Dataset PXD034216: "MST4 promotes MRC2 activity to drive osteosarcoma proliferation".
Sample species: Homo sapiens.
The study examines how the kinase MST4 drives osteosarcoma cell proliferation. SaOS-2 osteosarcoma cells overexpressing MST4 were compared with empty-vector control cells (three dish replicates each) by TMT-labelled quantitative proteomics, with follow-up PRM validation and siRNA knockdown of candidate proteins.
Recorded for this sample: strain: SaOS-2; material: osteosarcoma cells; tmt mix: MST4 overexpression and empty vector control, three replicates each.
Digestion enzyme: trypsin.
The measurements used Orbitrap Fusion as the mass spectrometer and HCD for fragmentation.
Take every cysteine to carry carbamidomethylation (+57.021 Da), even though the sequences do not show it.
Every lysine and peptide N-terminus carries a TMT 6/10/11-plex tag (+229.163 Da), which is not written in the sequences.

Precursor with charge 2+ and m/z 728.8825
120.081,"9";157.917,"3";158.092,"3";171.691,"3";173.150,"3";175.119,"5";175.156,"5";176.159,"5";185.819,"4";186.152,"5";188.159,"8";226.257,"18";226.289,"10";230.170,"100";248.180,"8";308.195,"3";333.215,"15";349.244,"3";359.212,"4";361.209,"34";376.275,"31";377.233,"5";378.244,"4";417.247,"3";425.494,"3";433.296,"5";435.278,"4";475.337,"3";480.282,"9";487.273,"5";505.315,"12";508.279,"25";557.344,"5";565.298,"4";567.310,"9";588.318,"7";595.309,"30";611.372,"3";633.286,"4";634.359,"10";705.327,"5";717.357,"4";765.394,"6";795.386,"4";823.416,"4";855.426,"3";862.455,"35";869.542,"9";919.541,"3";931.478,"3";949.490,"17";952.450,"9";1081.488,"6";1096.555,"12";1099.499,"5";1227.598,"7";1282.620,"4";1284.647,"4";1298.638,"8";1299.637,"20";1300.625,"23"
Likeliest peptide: MFSPMEEK
Est. probability: 0.99
Molecular formula: C59[13C]8H107N11[15N]2O18S2 | Share of listed intensity explained: 61% | Bonds covered: 7 of 7 | Protein: AF4/FMR2 family member 4 (AFF4, Q9UHB7) | Position in protein: 692-699 | Taxon: Homo sapiens | Observed mass: 1455.750 Da
Matched peaks: y1 = 376.275 | y2 = 505.315 | y3 = 634.359 | y4 = 765.394 | y5 = 862.455 | y6 = 949.490 | y7 = 1096.555 | b1 = 361.209 | b2 = 508.279 | b3 = 595.309 | b5 = 823.416 | b6 = 952.450 | b7 = 1081.488 | y6-H2O = 931.478 | a1 = 333.215 | a2 = 480.282 | a3 = 567.310 | imm. F = 120.081 | intact tag = 230.170